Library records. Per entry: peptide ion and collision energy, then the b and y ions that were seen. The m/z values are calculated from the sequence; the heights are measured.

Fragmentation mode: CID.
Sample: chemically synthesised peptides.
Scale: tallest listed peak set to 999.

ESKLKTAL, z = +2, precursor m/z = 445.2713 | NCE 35
132.102: 60 = y1+
203.139: 140 = y2+
216.644: 30 = y4++
217.082: 30 = b2+
304.187: 110 = y3+
337.234: 160 = y6++
344.205: 40 = b6++
345.177: 40 = b3+
379.724: 400 = b7++
380.750: 999 = y7++
432.282: 220 = y4+
458.261: 40 = b4+
545.366: 340 = y5+
586.356: 60 = b5+
673.461: 100 = y6+
687.404: 50 = b6+
758.441: 120 = b7+
760.493: 10 = y7+

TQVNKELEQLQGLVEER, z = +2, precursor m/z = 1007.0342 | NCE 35
304.162: 80 = y2+
329.182: 10 = b3+
433.204: 160 = y3+
443.225: 40 = b4+
471.748: 20 = b8++
532.273: 210 = y4+
536.293: 20 = y9++
571.320: 60 = b5+
592.320: 10 = b10++
645.357: 90 = y5+
656.349: 10 = b11++
684.859: 20 = b12++
700.362: 230 = b6+
702.378: 739 = y6+
721.878: 10 = y12++
741.402: 30 = b13++
785.925: 150 = y13++
813.446: 300 = b7+
830.437: 500 = y7+
842.947: 320 = y14++
855.457: 50 = b15++
892.481: 400 = y15++
919.978: 30 = b16++
942.489: 450 = b8+
943.521: 559 = y8+
956.510: 40 = y16++
1070.548: 140 = b9+
1071.579: 789 = y9+
1183.632: 230 = b10+
1200.622: 689 = y10+
1311.690: 260 = b11+
1313.706: 999 = y11+
1368.712: 40 = b12+
1442.749: 779 = y12+
1481.796: 150 = b13+
1570.844: 180 = y13+
1580.864: 230 = b14+
1684.886: 160 = y14+
1709.907: 160 = b15+
1783.955: 70 = y15+
1838.949: 110 = b16+

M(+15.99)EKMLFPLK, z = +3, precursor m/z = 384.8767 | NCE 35
147.113: 40 = y1+
179.128: 107 = y3++
252.663: 133 = y4++
260.197: 27 = y2+
268.614: 27 = b4++
277.085: 27 = b2+
309.205: 27 = y5++
325.156: 93 = b5++
357.250: 999 = y3+
374.725: 27 = y6++
398.690: 226 = b6++
405.180: 27 = b3+
438.772: 40 = y7++
447.217: 27 = b7++
503.294: 27 = y8++
504.318: 320 = y4+
536.221: 80 = b4+
617.402: 67 = y5+
649.305: 146 = b5+
796.373: 40 = b6+

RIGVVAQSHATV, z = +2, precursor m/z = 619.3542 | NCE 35
406.243: 10 = b8++
426.282: 60 = b4+
427.230: 70 = y4+
474.772: 619 = b9++
510.291: 999 = b10++
514.262: 80 = y5+
525.351: 130 = b5+
560.815: 839 = b11++
596.388: 130 = b6+
642.321: 20 = y6+
713.358: 70 = y7+
724.446: 250 = b7+
811.478: 270 = b8+
812.426: 200 = y8+
948.537: 140 = b9+
1019.574: 30 = b10+

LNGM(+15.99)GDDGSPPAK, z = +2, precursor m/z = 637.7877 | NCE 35
228.134: 71 = b2+
285.156: 48 = b3+
315.203: 95 = y3+
412.255: 999 = y4+
432.191: 48 = b4+
495.713: 48 = y10++
499.287: 48 = y5+
524.224: 333 = y11++
556.309: 166 = y6+
581.246: 143 = y12++
604.240: 71 = b6+
671.336: 119 = y7+
719.266: 95 = b7+
786.363: 71 = y8+
843.384: 285 = y9+
863.320: 190 = b9+
990.420: 71 = y10+
1047.441: 404 = y11+
1128.463: 48 = b12+

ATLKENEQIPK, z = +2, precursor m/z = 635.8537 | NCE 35
244.166: 756 = y2+
357.250: 135 = y3+
414.271: 27 = b4+
457.733: 54 = b8++
485.308: 216 = y4+
493.269: 351 = y8++
543.314: 108 = b5+
549.811: 513 = y9++
600.335: 81 = y10++
614.351: 162 = y5+
657.357: 27 = b6+
728.394: 243 = y6+
786.399: 189 = b7+
857.436: 675 = y7+
914.458: 162 = b8+
985.531: 216 = y8+
1027.542: 999 = b9+
1098.615: 54 = y9+

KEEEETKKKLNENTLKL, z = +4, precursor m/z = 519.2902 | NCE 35
258.145: 22 = b2+
260.197: 77 = y2+
323.140: 11 = b5++
373.281: 33 = y3+
387.187: 22 = b3+
415.235: 22 = b10+++
416.232: 22 = y7++
437.711: 33 = b7++
443.614: 33 = y11+++
453.249: 66 = b11+++
472.774: 44 = y8++
474.329: 55 = y4+
477.296: 999 = y12+++
496.263: 88 = b12+++
501.759: 132 = b8++
534.277: 22 = b13+++
536.822: 11 = y9++
563.324: 110 = y14+++
565.806: 33 = b9++
567.960: 88 = b14+++
588.372: 99 = y5+
600.869: 296 = y10++
605.655: 758 = b15+++
606.339: 187 = y15+++
622.348: 44 = b10++
645.273: 143 = b5+
648.353: 538 = b16+++
649.353: 593 = y16+++
664.917: 44 = y11++
679.370: 33 = b11++
715.440: 66 = y12++
717.414: 22 = y6+
743.891: 22 = b12++
746.320: 22 = b6+
779.962: 55 = y13++
800.912: 22 = b13++
831.457: 22 = y7+
844.483: 110 = y14++
851.436: 55 = b14++
874.415: 11 = b7+
907.978: 373 = b15++
909.004: 165 = y15++

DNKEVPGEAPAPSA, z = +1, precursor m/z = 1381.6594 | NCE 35
442.230: 110 = y5+
513.267: 60 = y6+
586.283: 40 = b5+
642.309: 20 = y7+
683.336: 10 = b6+
796.384: 999 = y9+
869.400: 130 = b8+
895.452: 110 = y10+
940.437: 250 = b9+
1037.490: 10 = b10+
1108.527: 110 = b11+
1152.589: 20 = y12+
1266.632: 90 = y13+
1292.612: 10 = b13+

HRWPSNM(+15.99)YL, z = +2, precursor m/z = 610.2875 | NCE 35
294.167: 300 = b2+
295.165: 90 = y2+
389.691: 50 = b6++
442.201: 40 = y3+
463.208: 470 = b7++
480.247: 190 = b3+
544.740: 999 = b8++
556.244: 30 = y4+
577.299: 70 = b4+
643.276: 20 = y5+
740.328: 220 = y6+
778.374: 80 = b6+
925.410: 120 = b7+
926.408: 310 = y7+
1082.509: 60 = y8+

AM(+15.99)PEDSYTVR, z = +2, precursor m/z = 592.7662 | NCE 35
219.080: 170 = b2+
445.175: 10 = b4+
483.730: 210 = y8++
538.298: 10 = y4+
625.330: 20 = y5+
647.234: 10 = b6+
740.357: 20 = y6+
966.453: 999 = y8+

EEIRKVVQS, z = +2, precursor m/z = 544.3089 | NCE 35
234.108: 170 = y2+
259.092: 70 = b2+
280.674: 10 = y5++
333.177: 100 = y3+
372.177: 40 = b3+
378.224: 20 = b6++
415.266: 999 = y7++
427.758: 20 = b7++
432.245: 10 = y4+
479.788: 300 = y8++
491.788: 470 = b8++
528.278: 150 = b4+
560.340: 20 = y5+
656.373: 140 = b5+
716.441: 60 = y6+
755.441: 400 = b6+
829.525: 60 = y7+
854.509: 809 = b7+
958.568: 20 = y8+